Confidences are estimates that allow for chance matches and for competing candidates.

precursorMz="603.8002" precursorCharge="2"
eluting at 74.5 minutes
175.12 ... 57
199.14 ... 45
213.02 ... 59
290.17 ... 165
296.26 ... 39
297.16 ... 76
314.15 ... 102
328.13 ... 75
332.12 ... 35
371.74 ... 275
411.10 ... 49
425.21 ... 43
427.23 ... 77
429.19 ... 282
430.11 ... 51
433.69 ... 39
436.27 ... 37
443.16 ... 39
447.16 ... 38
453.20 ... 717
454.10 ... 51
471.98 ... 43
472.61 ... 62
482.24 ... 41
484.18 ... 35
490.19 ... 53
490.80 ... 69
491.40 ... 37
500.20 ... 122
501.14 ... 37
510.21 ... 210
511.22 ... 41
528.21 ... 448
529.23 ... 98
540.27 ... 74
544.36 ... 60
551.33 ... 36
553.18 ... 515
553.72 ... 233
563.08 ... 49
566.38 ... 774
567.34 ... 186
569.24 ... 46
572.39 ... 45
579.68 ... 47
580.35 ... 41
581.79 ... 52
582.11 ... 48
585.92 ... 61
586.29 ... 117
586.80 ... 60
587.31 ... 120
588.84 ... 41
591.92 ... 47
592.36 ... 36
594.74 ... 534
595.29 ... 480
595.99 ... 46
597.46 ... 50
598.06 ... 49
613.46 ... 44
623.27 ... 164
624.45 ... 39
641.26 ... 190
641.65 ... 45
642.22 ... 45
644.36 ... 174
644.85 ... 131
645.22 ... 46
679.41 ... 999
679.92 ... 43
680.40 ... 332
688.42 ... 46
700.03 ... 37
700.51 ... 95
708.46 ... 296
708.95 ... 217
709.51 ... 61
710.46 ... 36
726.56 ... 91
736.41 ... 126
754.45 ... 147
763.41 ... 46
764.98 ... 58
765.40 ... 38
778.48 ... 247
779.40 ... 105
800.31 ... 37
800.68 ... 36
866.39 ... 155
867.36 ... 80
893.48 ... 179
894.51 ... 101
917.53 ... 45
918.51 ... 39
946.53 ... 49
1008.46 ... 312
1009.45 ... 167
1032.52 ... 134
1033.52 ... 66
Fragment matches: {"y1": 175.12, "y2": 290.17, "y3": 453.20, "y4": 566.38, "y5": 679.41, "y6": 778.48, "y7": 893.48, "y8": 1008.46, "y9^2": 553.18, "b2": 199.14, "b3": 314.15, "b4": 429.19, "b5": 528.21, "b6": 641.26, "b7": 754.45, "b8": 917.53, "b9": 1032.52, "b4-18": 411.10, "b5-18": 510.21, "b6-18": 623.27, "b7-18": 736.41, "p-18^2": 594.74, "b4 iso1": 430.11, "y3 iso1": 454.10, "b5-18 iso1": 511.22, "b5 iso1": 529.23, "y4 iso1": 567.34, "b6-18 iso1": 624.45, "y6 iso1": 779.40, "y7 iso1": 894.51, "y8 iso1": 1009.45, "b9 iso1": 1033.52}
Shortlist:
- TPDDVLLYDR (confidence 0.99)
Mass error: -5.8 ppm; Protein match: Large ribosomal subunit protein bL28m (AB1Y20_023398, A0AB34JGW5); Position in protein: 113-122; Protein's organism: Prymnesium parvum

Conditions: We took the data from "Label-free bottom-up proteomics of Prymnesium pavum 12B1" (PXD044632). Species of origin: Prymnesium parvum. Recorded for this sample: strain: 12B1; material: lyophilized cell pellet; extract: tryptic peptides (urea/SDS lysate). Protease for the digest: trypsin. Fragmentation was carried out by CID, with Orbitrap Fusion as the instrument. Fragments were measured at unit resolution, so match them within 0.5 m/z.